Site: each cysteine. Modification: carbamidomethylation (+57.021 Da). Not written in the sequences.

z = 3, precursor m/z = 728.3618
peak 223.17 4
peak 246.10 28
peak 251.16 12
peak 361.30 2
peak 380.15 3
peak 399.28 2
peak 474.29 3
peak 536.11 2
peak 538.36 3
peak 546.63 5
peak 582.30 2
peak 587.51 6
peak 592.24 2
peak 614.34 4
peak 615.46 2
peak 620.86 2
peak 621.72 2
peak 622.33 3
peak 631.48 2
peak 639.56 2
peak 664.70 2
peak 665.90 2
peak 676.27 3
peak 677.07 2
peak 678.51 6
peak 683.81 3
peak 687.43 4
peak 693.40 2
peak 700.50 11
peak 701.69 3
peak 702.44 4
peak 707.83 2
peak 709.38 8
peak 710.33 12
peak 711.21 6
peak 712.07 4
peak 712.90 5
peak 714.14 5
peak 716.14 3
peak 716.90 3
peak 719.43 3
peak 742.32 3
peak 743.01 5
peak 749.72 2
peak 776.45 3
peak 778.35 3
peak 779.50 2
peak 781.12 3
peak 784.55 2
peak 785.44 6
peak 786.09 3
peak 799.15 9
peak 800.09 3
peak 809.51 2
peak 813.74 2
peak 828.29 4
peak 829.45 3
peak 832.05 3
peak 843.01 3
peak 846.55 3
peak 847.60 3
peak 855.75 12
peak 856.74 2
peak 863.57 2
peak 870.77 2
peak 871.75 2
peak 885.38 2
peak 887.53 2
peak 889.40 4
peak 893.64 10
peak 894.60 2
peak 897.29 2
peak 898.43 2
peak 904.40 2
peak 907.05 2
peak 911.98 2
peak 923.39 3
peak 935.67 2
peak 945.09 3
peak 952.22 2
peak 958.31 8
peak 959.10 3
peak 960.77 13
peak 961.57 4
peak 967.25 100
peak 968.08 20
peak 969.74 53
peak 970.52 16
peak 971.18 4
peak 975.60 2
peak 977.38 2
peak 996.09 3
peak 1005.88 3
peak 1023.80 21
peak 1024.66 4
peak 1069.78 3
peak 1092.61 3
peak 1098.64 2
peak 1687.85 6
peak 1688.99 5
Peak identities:
246.10 → y2
361.30 → y3
474.29 → y4
587.51 → y5
700.50 → y6
1069.78 → y9
639.56 → y11^2
785.44 → y13^2
843.01 → y14^2
893.64 → y15^2
967.25 → y16^2
1023.80 → y17^2
251.16 → b2
614.34 → b5
977.38 → b8
621.72 → b10^2
678.51 → b11^2
742.32 → b12^2
799.15 → b13^2
855.75 → b14^2
969.74 → b16^2
380.15 → b3-H2O
960.77 → b16-H2O^2
223.17 → a2
958.31 → y16-H2O^2 or y16-NH3^2
615.46 → b5+i
701.69 → y6+i
Leading candidate: HLFTDEYADQLQLILDAR plus a sodium ion in place of a proton (+21.982 Da), site not determined - 90%
Protein match: Uncharacterized protein (Tb11.47.0024, Q387C7)

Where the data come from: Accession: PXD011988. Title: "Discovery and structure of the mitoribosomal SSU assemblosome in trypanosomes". The origin of the sample is Trypanosoma brucei brucei TREU927. Sample details: strain: TREU927; material: affinity-purified mitoribosomal small subunit assembly intermediate. Digested with trypsin. MS instrument: LTQ Orbitrap Elite. Low-resolution MS/MS; allow 0.5 m/z on fragment masses.